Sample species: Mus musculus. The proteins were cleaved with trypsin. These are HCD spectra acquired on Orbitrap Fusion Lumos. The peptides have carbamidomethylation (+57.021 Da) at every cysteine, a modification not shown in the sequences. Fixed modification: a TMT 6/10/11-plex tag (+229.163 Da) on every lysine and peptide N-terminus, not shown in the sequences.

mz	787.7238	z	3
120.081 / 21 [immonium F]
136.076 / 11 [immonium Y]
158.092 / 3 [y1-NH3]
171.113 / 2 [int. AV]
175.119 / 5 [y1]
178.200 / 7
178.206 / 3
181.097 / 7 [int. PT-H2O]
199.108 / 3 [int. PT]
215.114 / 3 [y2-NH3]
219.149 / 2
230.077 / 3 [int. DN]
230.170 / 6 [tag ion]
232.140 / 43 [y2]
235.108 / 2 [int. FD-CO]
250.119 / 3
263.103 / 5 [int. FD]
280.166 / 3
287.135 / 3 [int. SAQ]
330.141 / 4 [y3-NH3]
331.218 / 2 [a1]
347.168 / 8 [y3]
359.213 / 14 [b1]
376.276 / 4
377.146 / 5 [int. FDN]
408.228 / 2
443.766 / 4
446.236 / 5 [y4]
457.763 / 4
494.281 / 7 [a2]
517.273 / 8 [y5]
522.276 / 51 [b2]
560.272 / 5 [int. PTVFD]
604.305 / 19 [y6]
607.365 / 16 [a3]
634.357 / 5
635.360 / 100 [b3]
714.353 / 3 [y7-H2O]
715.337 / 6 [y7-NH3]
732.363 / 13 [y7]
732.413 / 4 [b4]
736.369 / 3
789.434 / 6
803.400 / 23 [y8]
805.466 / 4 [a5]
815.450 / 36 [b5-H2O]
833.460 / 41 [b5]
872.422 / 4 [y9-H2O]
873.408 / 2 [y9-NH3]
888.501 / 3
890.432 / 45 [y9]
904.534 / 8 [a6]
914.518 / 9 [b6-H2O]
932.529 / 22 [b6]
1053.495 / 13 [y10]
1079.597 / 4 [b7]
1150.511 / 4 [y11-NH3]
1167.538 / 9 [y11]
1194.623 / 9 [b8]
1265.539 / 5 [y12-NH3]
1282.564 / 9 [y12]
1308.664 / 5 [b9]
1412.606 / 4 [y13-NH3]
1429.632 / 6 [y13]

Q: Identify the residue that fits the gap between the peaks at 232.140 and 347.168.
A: Gap 115.028: aspartate (D), residue mass 115.027.

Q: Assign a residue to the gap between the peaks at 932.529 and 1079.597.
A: The observed gap, 147.068, agrees with the residue mass of phenylalanine (F), 147.068.

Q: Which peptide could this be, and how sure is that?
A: EYIPTVFDNYSAQSAVDGR (firm, 99%)

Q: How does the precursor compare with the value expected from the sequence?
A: Theoretical m/z = 787.7235, thus error = +0.3 ppm.

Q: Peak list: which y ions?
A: y1, y2, y3, y4, y5, y6, y7, y8, y9, y10, y11, y12 and y13.

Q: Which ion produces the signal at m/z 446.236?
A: Ion y4 is the peak at m/z 446.236: the last 4 residues (VDGR), charge 1+.

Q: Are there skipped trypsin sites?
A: No, none.